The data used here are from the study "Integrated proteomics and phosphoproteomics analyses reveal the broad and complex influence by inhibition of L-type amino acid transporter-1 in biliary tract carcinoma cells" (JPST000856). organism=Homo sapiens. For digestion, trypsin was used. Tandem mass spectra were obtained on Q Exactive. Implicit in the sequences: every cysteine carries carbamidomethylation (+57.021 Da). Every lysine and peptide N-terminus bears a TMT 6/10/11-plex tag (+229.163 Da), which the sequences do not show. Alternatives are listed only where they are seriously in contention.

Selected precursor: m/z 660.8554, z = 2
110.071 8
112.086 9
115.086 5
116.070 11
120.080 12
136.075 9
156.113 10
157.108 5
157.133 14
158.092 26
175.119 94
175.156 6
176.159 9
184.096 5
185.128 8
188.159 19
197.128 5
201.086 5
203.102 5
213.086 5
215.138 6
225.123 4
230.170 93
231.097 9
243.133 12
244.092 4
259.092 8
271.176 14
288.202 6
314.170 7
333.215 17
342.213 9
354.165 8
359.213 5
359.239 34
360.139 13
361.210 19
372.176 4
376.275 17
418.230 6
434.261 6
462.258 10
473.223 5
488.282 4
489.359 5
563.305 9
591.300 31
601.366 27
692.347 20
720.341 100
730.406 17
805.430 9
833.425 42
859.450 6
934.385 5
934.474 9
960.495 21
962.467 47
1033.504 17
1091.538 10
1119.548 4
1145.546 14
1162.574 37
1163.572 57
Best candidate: MTEELEALR
Assignment confidence: confident
PTMs: only the fixed ones
Molecular formula: C53[13C]4H98N13[15N]O19S
Matched intensity: 76%
Observed mass: 1319.696 Da
Peak identities:
  112.09 Imm-R-NH3
  157.11 y1-H2O
  157.13 internal AL-CO
  158.09 y1-NH3
  175.12 y1
  185.13 internal AL
  201.09 internal EA
  203.10 internal TE-CO
  213.09 internal TE-H2O
  215.14 internal EL-CO
  225.12 internal EL-H2O
  230.17 cleaved tag
  231.10 internal TE
  243.13 internal EL
  259.09 internal EE
  271.18 y2-NH3
  288.20 y2
  314.17 internal LEA
  333.22 a1
  342.21 y3-NH3
  354.17 internal EEL-H2O
  359.24 y3
  360.14 internal TEE
  361.21 b1
  372.18 internal EEL
  434.26 a2
  462.26 b2
  473.22 internal TEEL
  488.28 y4
  563.31 a3
  591.30 b3
  601.37 y5
  692.35 a4
  720.34 b4
  730.41 y6
  805.43 a5
  833.43 b5
  859.45 y7
  934.47 a6
  960.50 y8
  962.47 b6
  1033.50 b7